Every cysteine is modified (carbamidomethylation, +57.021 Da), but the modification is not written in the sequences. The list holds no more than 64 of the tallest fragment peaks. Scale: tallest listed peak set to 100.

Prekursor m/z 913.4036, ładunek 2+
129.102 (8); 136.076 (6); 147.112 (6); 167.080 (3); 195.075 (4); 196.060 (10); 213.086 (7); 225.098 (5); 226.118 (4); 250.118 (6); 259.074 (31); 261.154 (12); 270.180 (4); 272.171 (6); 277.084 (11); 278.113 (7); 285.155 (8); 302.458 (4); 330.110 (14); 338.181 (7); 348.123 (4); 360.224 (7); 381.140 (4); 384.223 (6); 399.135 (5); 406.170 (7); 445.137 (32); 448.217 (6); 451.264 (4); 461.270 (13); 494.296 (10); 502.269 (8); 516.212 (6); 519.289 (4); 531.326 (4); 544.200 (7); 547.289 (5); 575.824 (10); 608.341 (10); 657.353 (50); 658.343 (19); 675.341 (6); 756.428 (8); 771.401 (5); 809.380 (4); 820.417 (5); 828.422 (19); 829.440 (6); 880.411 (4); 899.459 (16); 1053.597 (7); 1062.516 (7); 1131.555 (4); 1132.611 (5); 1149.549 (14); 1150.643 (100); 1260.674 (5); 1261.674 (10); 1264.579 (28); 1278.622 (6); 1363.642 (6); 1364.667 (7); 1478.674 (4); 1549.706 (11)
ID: EM(+15.99)ADVDSYAGYFTVNK - confident, 99%
Theoretical neutral mass: 1824.7876 Da
Taxon: Nasonia vitripennis
Observed mass: 1824.793 Da
Matched peaks:
  129.102 y1-H2O+
  136.076 imm(Y)
  147.112 y1+
  213.086 b2-CH4SO+
  259.074 b2-H2O+
  261.154 y2+
  277.084 b2+
  330.110 b3-H2O+
  348.123 b3+
  360.224 y3+
  445.137 b4-H2O+
  461.270 y4+
  544.200 b5-H2O+
  608.341 y5+
  771.401 y6+
  828.422 y7+
  899.459 y8+
  1062.516 y9+
  1149.549 y10+
  1264.579 y11+
  1363.642 y12+
  1478.674 y13+
  1549.706 y14+

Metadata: The sample was sourced from Nasonia vitripennis. Proteolysis: trypsin. Mass spectrometer: Q Exactive HF.